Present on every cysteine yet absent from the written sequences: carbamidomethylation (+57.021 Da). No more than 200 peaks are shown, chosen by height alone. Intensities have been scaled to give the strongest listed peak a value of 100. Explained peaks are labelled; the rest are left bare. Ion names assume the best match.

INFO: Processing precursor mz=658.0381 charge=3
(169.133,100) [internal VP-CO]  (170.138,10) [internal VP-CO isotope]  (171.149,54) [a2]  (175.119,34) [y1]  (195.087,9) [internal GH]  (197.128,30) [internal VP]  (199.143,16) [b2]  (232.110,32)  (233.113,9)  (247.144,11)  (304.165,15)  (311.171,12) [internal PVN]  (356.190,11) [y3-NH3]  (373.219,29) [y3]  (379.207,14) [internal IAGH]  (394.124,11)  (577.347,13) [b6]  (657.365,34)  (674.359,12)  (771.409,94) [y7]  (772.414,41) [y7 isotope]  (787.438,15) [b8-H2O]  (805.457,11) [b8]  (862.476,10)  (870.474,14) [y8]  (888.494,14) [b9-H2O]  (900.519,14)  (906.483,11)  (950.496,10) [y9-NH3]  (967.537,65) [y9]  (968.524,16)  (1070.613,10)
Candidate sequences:
* VVIAGHIDTVPVNGNLPTR (highly likely)
Modifications: none | Monoisotopic mass: 1971.0902 Da | Error: +1.2 ppm | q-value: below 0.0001 | Residues whose order the peaks leave open: I3-H6, I7-D8, T9-V10, N13-L16, P17-T18

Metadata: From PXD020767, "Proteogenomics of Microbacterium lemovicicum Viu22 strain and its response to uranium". Material from Microbacterium sp. LEw-1055 was analysed. Conditions of this sample: strain: Viu22. Digestion was done with trypsin. For these measurements the instrument was Q Exactive HF.